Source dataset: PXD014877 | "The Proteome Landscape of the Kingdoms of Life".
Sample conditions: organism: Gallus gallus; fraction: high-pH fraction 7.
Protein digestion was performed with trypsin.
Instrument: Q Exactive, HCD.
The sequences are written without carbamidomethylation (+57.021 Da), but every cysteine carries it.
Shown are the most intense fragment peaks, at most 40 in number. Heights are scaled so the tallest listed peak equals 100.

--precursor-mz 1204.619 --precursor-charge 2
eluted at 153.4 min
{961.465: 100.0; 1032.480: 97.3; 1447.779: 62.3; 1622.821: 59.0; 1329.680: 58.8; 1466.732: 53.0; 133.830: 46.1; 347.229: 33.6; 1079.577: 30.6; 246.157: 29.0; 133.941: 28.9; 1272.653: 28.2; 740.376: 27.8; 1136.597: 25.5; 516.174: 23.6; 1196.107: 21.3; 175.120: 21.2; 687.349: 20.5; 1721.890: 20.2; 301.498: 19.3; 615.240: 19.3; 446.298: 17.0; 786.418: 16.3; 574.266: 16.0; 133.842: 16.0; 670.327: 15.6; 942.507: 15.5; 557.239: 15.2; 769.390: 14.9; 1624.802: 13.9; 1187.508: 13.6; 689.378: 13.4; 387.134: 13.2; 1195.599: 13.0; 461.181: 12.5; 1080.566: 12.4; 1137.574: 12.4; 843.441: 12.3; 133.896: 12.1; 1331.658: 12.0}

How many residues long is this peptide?
Residues: 23.

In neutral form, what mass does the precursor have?
With 1.00728 as the proton mass, (m/z − 1.00728) × 2 = 2407.223 Da.

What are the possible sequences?
AGSNMLLVGVHGPTIPCEEVSIK
Confidence in the match: almost certain
Runners-up: none close

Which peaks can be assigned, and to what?
347.23 [y3+ +SIK], 446.30 [y4+ +V], 961.47 [y8+], 1272.65 [y11+ +PTI], 1329.68 [y12+ +G], 1466.73 [y13+ +H], 1622.82 [y15+ +GV], 1721.89 [y16+ +V], 461.18 [b5+], 574.27 [b6+ +L], 687.35 [b7+ +L], 786.42 [b8+ +V], 843.44 [b9+ +G], 942.51 [b10+ +V], 1079.58 [b11+ +H], 1136.60 [b12+ +G], 1447.78 [b15+ +PTI], 557.24 [b6-NH3+], 670.33 [b7-NH3+], 769.39 [b8-NH3+], 1196.11 [p-NH3++], 387.13 [int(PCE)], 516.17 [int(PCEE)], 615.24 [int(PCEEV)]

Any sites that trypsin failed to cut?
No.

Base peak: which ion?
For m/z 961.465, the assignment is y8+: the last 8 residues (PCEEVSIK), charge 1+.

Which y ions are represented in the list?
y3, y4, y8, y11, y12, y13, y15 and y16.